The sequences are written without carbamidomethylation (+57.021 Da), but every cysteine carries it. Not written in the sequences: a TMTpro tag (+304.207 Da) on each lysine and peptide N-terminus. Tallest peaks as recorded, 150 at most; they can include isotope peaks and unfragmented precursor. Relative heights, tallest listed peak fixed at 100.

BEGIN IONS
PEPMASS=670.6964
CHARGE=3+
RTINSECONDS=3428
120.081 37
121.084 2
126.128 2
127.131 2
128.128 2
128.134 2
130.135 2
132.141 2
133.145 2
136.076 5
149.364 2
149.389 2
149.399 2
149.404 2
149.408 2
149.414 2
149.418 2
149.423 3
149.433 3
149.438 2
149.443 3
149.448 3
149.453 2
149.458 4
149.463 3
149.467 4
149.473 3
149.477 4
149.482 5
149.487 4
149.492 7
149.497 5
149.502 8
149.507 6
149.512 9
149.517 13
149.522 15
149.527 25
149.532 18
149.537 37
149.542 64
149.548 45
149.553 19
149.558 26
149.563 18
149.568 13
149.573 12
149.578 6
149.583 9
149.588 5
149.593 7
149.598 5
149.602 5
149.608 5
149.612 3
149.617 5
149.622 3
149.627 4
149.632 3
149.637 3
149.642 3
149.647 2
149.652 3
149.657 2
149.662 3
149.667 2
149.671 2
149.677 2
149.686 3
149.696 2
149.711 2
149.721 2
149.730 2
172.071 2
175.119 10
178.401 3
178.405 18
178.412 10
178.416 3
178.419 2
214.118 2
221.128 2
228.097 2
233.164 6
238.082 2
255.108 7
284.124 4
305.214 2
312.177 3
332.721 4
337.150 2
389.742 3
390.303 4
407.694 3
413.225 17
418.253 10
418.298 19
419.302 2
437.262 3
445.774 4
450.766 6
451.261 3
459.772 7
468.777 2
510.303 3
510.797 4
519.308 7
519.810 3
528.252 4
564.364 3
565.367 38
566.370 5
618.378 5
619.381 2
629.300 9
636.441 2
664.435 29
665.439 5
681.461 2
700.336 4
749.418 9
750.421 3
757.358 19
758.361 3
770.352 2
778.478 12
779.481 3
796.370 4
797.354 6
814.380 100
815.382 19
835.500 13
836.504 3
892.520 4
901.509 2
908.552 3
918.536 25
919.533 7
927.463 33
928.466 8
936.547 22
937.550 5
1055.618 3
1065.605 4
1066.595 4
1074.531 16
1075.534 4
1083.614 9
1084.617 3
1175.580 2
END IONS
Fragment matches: 175.119 is y1, 312.177 is y2, 413.225 is y3, 528.252 is y4, 629.300 is y5, 700.336 is y6, 757.358 is y7, 814.380 is y8, 407.694 is y8++, 927.463 is y9, 1074.531 is y10, 1175.580 is y11, 418.298 is b1, 565.367 is b2, 664.435 is b3, 778.478 is b4, 835.500 is b5, 936.547 is b6, 1083.614 is b7, 796.370 is y8-H2O, 797.354 is y8-NH3, 918.536 is b6-H2O, 1065.605 is b7-H2O, 1066.595 is b7-NH3, 390.303 is a1, 636.441 is a3, 908.552 is a6, 1055.618 is a7, 172.071 is int(NG), 214.118 is int(VN), 120.081 is Imm-F, 305.214 is tag ion, 126.128 is tag reporter, 127.131 is tag reporter, 128.128 is tag reporter, 128.134 is tag reporter, 130.135 is tag reporter, 132.141 is tag reporter, 133.145 is tag reporter, 121.084 is Imm-F 13C, 419.302 is b1 13C, 566.370 is b2 13C, 665.439 is b3 13C, 758.361 is y7 13C, 779.481 is b4 13C, 815.382 is y8 13C, 836.504 is b5 13C, 919.533 is b6-H2O 13C, 928.466 is y9 13C, 937.550 is b6 13C, 1075.534 is y10 13C, 1084.617 is b7 13C
Proposed peptide: IFVNGTFIGGATDTHR
Certainty: 99%
PTMs: only the fixed ones
Chemical formula: C84[13C]7H141N23[15N]2O26
Precursor error: +0.9 ppm
Explained intensity: 45%
Bond coverage: 15 of 15
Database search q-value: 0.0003
Protein: Glutaredoxin-2, mitochondrial (GLRX2, Q9NS18)
Location: 124-139
Precursor neutral mass: 2009.067 Da
Residues whose order the peaks leave open: none

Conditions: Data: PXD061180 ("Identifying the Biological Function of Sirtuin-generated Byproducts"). This one is from Homo sapiens. Sample details: strain: HCT116; material: cell lysate; extract: soluble fraction after 48-58 °C heat gradient; multiplexed treatments: water control, O-acetyl-ADP-ribose, ADP-ribose, nicotinamide, NAD, AMP (1 mM each). Peptides were produced with trypsin as the protease. Fragmentation: HCD; instrument: Orbitrap Fusion Lumos.